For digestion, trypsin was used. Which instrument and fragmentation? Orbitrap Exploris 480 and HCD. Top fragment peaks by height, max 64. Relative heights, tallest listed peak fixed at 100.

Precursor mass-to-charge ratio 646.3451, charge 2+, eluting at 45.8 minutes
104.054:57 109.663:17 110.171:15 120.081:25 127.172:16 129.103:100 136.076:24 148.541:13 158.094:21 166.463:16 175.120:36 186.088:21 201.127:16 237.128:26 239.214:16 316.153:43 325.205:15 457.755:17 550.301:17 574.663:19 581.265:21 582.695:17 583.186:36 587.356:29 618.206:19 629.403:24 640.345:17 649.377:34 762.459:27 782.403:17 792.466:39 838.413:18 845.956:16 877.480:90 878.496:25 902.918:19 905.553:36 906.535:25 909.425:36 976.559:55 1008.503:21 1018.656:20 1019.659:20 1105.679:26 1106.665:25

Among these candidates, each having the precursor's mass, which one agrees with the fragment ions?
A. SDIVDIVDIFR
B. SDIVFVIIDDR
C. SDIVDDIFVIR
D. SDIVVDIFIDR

A.

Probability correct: 90%
Fragment matches:
  120.081 imm(F)
  158.094 y1-NH3+
  175.120 y1+
  316.153 b3+
  550.301 y4+
  649.377 y5+
  762.459 y6+
  877.480 y7+
  976.559 y8+
Probably mixed in: NASLIYDILLR, 2+, precursor 645.88. Ions: b2+ 186.088, y5+ 629.403, y6+ 792.466, y7+ 905.553, y9+ 1105.679